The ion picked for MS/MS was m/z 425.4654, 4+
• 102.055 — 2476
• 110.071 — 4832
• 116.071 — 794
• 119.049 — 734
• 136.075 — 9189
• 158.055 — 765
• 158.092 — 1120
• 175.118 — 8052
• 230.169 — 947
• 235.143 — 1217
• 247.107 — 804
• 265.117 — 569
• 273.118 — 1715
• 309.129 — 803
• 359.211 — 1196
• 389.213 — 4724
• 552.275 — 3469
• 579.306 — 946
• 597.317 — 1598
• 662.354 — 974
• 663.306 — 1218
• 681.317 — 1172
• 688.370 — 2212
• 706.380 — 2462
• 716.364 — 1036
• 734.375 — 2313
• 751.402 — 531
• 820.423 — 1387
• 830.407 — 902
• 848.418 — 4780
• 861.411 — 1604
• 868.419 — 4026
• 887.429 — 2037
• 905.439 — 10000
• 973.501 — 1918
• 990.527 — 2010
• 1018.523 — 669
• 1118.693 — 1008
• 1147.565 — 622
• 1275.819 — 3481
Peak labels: 175.118 (y1) | 389.213 (y3) | 552.275 (y4) | 681.317 (y5) | 359.211 (b1) | 597.317 (b3) | 734.375 (b4) | 848.418 (b5) | 905.439 (b6) | 1018.523 (b7) | 1147.565 (b8) | 158.092 (y1-NH3) | 273.118 (y2-NH3) | 663.306 (y5-H2O) | 579.306 (b3-H2O) | 716.364 (b4-H2O) | 830.407 (b5-H2O) | 887.429 (b6-H2O) | 706.380 (a4) | 820.423 (a5) | 990.527 (a7) | 309.129 (internal-HNG) | 102.055 (imm E) | 110.071 (imm H) | 136.075 (imm Y) | 230.169 (cleaved tag)
Top hit: [TMT6plex]-EHTHNGIEYVDR 0.99
Molecular formula: C70[13C]4H112N21[15N]O24
Calculated mass: 1697.8324 Da
From protein: Uncharacterized protein (NEMVEDRAFT_v1g160673, A7RMS6)
Species: Nematostella vectensis
Neutral mass: 1697.832 Da

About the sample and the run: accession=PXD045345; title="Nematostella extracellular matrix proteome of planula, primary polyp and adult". The sample derives from Nematostella vectensis. Recorded for this sample: material: decellularized mesoglea (extracellular matrix). The proteins were cleaved with trypsin. The peptides were measured on Q Exactive.